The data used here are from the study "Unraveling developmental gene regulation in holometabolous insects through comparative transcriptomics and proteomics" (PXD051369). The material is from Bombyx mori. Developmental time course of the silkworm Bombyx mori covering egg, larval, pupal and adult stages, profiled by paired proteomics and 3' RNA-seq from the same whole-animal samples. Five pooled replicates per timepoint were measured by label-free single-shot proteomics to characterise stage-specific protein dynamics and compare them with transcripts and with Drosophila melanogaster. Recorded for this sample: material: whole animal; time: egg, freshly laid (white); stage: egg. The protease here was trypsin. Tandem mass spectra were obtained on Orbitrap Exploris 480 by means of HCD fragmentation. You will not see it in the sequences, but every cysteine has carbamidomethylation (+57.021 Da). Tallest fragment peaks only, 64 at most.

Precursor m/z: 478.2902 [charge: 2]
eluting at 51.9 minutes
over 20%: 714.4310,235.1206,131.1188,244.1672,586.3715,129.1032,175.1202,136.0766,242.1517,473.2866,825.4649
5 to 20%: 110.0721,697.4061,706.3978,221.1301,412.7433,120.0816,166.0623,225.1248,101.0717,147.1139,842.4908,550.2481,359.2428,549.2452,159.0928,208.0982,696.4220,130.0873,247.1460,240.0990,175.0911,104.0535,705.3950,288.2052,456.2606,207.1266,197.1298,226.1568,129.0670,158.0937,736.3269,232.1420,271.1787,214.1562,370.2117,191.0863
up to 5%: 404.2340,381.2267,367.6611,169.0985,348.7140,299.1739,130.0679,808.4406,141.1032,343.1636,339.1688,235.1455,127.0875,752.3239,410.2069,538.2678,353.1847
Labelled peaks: Imm-Q at 101.0717 | y(1)-NH3 at 158.0937 | y(1) at 175.1202 | a(2) at 214.1562 | b(2)-NH3 at 225.1248 | b(2) at 242.1517 | y(2)-NH3 at 271.1787 | y(2) at 288.2052 | LNA internal at 299.1739 | b(3)-NH3 at 353.1847 | y(3) at 359.2428 | b(3) at 370.2117 | y(4)-NH3 at 456.2606 | y(4) at 473.2866 | y(5) at 586.3715 | y(6)-NH3 at 697.4061 | y(6) at 714.4310 | y(7)-NH3 at 825.4649 | y(7) at 842.4908
Sequences that fit: {"LQQLNAIR": "99%"}
Modified residues: none
Chemical formula: C41H74N14O12
Matched intensity: 41%
Cleavages seen: 7 of 7
Observed mass: 954.566 Da
Residues the ladder does not order: none